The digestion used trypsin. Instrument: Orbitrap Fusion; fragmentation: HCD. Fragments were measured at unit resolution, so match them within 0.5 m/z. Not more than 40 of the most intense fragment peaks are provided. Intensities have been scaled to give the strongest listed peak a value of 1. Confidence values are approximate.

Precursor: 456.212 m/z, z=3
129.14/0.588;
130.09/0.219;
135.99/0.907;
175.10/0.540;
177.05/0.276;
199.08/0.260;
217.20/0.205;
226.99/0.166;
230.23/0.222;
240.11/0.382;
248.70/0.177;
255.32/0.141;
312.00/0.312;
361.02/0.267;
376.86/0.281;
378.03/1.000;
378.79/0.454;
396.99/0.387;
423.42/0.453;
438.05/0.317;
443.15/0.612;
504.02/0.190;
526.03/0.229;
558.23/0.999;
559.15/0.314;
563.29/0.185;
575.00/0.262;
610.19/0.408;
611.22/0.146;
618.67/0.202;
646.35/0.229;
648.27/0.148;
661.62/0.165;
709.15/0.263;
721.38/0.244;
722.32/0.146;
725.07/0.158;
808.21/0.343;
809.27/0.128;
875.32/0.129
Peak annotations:
175.10 y1
312.00 y2
443.15 y3
558.23 y4
721.38 y5
361.02 y5 2+
808.21 y6
646.35 b6
135.99 imm. Y
722.32 y5 M+1
Likeliest peptide: KGFPESYDMHR 99%
PTMs: none
Monoisotopic mass: 1365.6136 Da
Bond coverage: 6 of 10
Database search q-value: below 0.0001